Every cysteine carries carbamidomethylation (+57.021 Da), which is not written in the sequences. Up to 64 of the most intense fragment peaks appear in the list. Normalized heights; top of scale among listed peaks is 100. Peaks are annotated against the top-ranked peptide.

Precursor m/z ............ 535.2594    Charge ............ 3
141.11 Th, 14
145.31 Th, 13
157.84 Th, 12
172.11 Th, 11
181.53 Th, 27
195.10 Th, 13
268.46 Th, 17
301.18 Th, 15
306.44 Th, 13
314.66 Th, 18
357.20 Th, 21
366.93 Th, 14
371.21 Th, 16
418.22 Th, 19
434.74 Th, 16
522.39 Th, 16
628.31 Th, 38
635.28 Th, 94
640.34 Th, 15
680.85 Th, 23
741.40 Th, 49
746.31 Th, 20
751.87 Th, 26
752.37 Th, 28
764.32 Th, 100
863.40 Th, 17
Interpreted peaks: 418.22 y3 +GWR, 635.28 y5 +GC, 764.32 y6 +E, 863.40 y7 +V, 751.87 y13^2, 628.31 b6, 314.66 b6^2, 741.40 b7 +L, 371.21 b7^2, 746.31 y6-H2O, 640.34 int PGRSEL, 752.37 y13^2 isotope
Plausible peptides: {"TPGRSELVEGCGWR": "90%"}
Mods: only the fixed ones; Intensity explained: 66%; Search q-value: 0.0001; From protein: Tripartite motif-containing protein 14 (TRIM14, Q14142); Residues: 10-23; Neutral mass: 1602.756 Da; Order not fixed by the main ion series: P2-E6, G10-C11, G12-R14

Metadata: The sample comes from Homo sapiens. The sample: strain: HAP1; material: cells; genotype: ADO knockout, transfected with JUNB-FLAG plasmid; health: chronic myelogenous leukemia derived cell line; treatment: non-targeting control siRNA; dose: 25 nM siRNA; medium: IMDM; extract: JUNB-FLAG immunoprecipitation (Flag-Trap), Arg-C digest. Mass spectrometer: Orbitrap Eclipse. Fragmentation method: HCD.